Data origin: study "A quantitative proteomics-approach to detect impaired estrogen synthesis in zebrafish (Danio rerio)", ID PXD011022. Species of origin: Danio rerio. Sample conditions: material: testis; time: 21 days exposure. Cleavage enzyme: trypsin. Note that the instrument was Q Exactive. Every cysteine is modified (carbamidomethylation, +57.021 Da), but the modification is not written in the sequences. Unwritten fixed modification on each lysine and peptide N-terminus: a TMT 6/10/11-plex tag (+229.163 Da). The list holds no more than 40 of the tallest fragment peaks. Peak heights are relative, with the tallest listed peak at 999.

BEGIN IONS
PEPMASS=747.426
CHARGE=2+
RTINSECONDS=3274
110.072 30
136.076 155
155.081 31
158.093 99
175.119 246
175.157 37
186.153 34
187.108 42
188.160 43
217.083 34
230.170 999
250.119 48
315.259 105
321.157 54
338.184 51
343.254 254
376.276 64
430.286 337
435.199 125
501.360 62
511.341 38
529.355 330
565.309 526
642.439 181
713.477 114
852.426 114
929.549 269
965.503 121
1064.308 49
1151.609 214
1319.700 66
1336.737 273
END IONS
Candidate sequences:
- LSVIATDINYR 99%
PTMs: only the fixed ones | Monoisotopic mass: 1492.8452 Da | Cleavages seen: 8 of 10 | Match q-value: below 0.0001 | Source protein: Collagen alpha-1(VI) chain (col6a1, A0AB32U3A8) | Measured neutral mass: 1492.837 Da
Fragment ions:
m/z 136.076: imm. Y
m/z 158.093: y1-NH3
m/z 175.119: y1
m/z 187.108: internal SV
m/z 217.083: internal TD
m/z 230.170: whole tag
m/z 315.259: a1
m/z 321.157: y2-NH3
m/z 338.184: y2
m/z 343.254: b1
m/z 430.286: b2
m/z 435.199: y3-NH3
m/z 501.360: a3
m/z 511.341: b3-H2O
m/z 529.355: b3
m/z 565.309: y4
m/z 642.439: b4
m/z 713.477: b5
m/z 852.426: y7
m/z 929.549: b7
m/z 965.503: y8
m/z 1151.609: y10